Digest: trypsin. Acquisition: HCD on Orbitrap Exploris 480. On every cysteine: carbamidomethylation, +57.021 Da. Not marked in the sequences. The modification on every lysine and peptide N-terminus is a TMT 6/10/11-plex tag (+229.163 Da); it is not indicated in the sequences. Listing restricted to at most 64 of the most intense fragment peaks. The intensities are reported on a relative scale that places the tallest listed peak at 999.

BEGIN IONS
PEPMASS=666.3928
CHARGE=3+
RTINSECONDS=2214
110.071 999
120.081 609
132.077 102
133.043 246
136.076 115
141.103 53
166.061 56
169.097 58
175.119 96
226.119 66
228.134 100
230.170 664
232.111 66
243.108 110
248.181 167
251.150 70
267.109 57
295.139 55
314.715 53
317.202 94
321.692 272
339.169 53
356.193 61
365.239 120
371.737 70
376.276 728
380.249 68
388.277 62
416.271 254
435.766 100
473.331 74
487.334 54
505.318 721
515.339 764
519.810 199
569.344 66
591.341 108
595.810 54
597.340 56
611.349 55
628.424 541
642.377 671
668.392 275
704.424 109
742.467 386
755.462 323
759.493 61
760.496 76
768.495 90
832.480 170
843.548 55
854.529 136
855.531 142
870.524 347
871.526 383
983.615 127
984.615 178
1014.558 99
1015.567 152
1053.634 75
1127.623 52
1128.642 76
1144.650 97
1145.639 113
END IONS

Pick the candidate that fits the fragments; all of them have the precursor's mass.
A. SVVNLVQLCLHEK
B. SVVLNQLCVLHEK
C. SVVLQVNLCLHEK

The answer is B.

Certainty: 0.99
Peak annotations: 110.07: Imm-H, 515.34: b3, 376.28: y1, 505.32: y2, 642.38: y3, 230.17: whole tag, 628.42: b4, 742.47: b5, 871.53: b6 isotope, 870.52: b6, 755.46: y4, 321.69: y3^2, 416.27: b2, 133.04: Imm-C(cam), 832.48: y12-NH3^2, 855.53: y5 isotope, 854.53: y5, 983.62: b7, 243.11: internal-NQ, 228.13: internal-LN, 1014.56: y6, 317.20: b1, 251.15: internal-LH, 388.28: a2, 356.19: internal-LNQ, 267.11: internal-HE